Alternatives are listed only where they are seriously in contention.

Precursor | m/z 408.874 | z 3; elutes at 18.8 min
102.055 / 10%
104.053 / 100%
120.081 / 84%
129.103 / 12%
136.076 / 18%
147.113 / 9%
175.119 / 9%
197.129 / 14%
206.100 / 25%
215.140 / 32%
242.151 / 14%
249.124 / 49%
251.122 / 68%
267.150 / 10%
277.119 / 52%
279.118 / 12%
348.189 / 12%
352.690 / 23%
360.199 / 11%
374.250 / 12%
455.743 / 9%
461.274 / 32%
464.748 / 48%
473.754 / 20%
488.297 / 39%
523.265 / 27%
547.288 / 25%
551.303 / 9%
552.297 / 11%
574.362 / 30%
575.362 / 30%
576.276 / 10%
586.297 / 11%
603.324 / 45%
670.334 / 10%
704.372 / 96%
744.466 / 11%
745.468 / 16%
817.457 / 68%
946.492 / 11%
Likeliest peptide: MFELTDNARK 99%
Share of listed intensity explained: 74% | Protein: HesB family selenoprotein (DVU_1382, Q72CA2) | Order not shown by the fragments: A8-R9
Matched peaks: 104.053 -> imm. M; 704.372 -> y6; 120.081 -> imm. F; 251.122 -> a2; 817.457 -> y7; 277.119 -> int. FE; 249.124 -> int. FE-28; 464.748 -> y8-18(2+); 603.324 -> y5; 488.297 -> y4; 215.140 -> int. LT; 547.288 -> y9(2+); 352.690 -> y6(2+); 473.754 -> y8(2+); 197.129 -> int. LT-18; 374.250 -> y3; 129.103 -> y1-18; 279.118 -> b2; 946.492 -> y8; 586.297 -> y5-17; 102.055 -> imm. E; 147.113 -> y1
Apparently also in the isolation window: AGLLLNSK [z=2] - 242.151 -> b3; 348.189 -> y3; 461.274 -> y4; 574.362 -> y5; 744.466 -> y7

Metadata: Organisms in this study: Nitratidesulfovibrio vulgaris str. Hildenborough and Methanococcus maripaludis S2. Sample conditions: material: whole cells; medium: CCMA medium, anaerobic, 37 °C; time: stationary phase. The protease here was trypsin. Instrument and fragmentation method: Orbitrap Exploris 480, HCD.